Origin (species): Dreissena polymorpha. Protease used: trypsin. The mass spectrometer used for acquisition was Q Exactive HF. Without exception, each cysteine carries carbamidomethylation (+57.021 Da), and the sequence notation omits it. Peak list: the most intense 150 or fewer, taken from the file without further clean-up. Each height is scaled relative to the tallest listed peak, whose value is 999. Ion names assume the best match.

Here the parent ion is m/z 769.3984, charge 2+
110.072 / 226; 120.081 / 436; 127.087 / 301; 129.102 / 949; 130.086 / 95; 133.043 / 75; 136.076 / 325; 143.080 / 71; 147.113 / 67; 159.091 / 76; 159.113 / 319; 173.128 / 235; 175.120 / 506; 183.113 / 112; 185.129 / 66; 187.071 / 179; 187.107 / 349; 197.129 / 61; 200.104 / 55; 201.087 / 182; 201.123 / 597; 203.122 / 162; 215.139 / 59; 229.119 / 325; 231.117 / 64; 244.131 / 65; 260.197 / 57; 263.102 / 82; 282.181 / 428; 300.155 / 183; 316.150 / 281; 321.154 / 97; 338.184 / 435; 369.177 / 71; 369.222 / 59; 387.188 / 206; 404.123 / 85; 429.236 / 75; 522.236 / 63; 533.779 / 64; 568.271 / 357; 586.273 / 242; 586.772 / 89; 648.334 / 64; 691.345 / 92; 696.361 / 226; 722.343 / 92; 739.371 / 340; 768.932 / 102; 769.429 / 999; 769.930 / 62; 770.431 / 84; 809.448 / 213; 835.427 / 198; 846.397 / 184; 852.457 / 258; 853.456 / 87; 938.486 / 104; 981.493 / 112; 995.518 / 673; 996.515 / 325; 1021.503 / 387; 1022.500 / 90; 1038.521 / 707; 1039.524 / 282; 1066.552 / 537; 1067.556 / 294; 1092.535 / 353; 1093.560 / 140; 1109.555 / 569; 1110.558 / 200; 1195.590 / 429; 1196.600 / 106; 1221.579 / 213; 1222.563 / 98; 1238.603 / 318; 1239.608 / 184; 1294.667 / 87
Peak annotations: -
Call: no peptide assigned
Neutral mass: 1536.782 Da